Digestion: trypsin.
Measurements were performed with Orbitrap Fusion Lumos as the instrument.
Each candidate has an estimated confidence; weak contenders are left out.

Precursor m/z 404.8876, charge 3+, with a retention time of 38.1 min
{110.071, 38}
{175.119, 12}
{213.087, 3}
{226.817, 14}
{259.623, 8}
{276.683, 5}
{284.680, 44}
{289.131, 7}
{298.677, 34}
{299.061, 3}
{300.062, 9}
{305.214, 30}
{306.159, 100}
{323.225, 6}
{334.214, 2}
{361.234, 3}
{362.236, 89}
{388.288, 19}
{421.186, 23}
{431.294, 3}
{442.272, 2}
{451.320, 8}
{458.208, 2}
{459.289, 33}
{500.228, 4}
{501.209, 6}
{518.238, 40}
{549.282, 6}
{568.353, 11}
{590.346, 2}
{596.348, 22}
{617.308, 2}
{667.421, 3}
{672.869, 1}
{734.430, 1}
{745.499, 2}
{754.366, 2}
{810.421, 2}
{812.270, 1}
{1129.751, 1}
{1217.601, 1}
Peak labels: {"110.07": "Imm-H", "175.12": "y1", "213.09": "internal PN(+0.98)", "259.62": "y4²⁺", "289.13": "y2-NH3", "298.68": "b3²⁺", "305.21": "whole tag", "306.16": "y2", "362.24": "b1", "421.19": "y3", "431.29": "a2", "459.29": "b2", "500.23": "y4-H2O", "501.21": "y4-NH3", "518.24": "y4", "568.35": "a3", "596.35": "b3", "617.31": "y5", "754.37": "y6"}
Rank 1: (+304.21)-GPHVPN(+0.98)MR
Match probability: 0.99
Mods: a TMTpro tag on the N-terminus and deamidation on N6
Molecular formula: C46[13C]7H86N14[15N]2O14S
Bonds covered: 7 of 7
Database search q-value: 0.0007
Observed mass: 1211.641 Da